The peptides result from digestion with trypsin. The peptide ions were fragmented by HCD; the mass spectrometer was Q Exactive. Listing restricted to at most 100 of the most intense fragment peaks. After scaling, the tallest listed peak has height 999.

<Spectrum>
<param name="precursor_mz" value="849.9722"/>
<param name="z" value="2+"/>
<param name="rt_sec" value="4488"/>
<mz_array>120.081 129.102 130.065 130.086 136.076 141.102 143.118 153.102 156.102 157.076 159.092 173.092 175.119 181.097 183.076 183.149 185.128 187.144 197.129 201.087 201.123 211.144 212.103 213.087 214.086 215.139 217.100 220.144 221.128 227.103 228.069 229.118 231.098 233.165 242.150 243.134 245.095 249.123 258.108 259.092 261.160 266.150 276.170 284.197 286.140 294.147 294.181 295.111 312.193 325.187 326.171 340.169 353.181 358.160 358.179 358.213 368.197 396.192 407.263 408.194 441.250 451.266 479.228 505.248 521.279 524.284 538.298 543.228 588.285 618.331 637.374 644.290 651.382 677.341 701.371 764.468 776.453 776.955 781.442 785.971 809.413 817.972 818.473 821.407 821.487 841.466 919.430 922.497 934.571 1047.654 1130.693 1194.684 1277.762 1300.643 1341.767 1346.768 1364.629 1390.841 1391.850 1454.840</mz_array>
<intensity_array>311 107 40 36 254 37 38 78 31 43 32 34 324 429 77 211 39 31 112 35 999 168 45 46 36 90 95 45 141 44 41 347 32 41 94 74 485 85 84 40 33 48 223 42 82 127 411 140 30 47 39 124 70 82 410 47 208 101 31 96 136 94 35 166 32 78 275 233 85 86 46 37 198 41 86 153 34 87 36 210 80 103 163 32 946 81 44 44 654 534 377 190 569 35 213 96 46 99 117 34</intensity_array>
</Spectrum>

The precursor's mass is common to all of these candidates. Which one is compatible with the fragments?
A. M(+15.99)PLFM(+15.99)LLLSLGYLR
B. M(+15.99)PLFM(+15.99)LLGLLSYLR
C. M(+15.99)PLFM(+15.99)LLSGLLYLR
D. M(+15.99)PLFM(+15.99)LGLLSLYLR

B fits best. Matching b and y ions: 12 for A, 15 for B, 12 for C and 13 for D.

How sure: 99%
Annotation:
mz,ion
120.081,imm. F
136.076,imm. Y
175.119,y1+
181.097,b2-CH4SO+
217.100,a2+
245.095,b2+
284.197,internal LLG
294.181,b3-CH4SO+
340.169,b3-H2O+
358.179,b3+
358.213,internal PLF
408.194,internal LFM(+15.99)
441.250,b4-CH4SO+
451.266,y3+
505.248,b4+
521.279,internal LFM(+15.99)L
538.298,y4+
588.285,b5-CH4SO+
618.331,internal PLFM(+15.99)L
651.382,y5+
701.371,b6-CH4SO+
764.468,y6+
776.453,y13++
817.972,precursor-CH4SO++
818.473,precursor-CH4SO++ M+1
821.487,y7+
934.571,y8+
1047.654,y9+
1130.693,y10-CH4SO+
1194.684,y10+
1277.762,y11-CH4SO+
1341.767,y11+
1390.841,y12-CH4SO+
1391.850,y12-CH4SO+ M+1
1454.840,y12+